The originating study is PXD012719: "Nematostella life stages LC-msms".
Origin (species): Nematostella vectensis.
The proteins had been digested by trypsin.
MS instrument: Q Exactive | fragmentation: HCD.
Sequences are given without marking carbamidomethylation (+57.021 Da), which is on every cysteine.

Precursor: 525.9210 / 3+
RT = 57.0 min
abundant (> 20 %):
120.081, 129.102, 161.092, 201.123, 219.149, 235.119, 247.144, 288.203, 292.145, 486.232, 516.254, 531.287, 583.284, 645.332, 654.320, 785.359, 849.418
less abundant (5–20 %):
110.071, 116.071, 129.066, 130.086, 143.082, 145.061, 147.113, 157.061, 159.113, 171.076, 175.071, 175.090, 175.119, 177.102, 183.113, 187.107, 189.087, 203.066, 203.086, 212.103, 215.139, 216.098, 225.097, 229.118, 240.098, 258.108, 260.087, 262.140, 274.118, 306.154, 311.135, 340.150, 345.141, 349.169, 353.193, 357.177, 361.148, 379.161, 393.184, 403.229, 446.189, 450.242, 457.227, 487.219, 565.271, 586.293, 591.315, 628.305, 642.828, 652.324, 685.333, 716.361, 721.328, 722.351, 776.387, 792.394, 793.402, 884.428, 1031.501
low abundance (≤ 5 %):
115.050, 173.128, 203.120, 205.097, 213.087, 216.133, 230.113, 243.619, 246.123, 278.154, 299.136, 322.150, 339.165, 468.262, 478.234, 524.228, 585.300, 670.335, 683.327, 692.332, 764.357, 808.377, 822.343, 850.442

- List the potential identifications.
  TSQEVFVMAPHSKD
Confidence: 0.99

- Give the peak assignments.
  120.08 → immonium F
583.28 → y5
785.36 → y7
161.09 → a2
654.32 → y6
516.25 → y9 2+
292.15 → y5 2+
486.23 → y4
884.43 → y8
189.09 → b2
1031.50 → y9
349.17 → y3
393.18 → y7 2+
110.07 → immonium H
357.18 → QEV internal
565.27 → y5-H2O
175.09 → y3 2+
685.33 → y12-H2O 2+
345.14 → SQE internal
446.19 → b4
306.15 → APH internal
262.14 → y2
353.19 → HSK internal
171.08 → b2-H2O
299.14 → b3-H2O
243.62 → y4 2+
322.15 → PHS internal
339.17 → QEV-H2O internal
692.33 → b6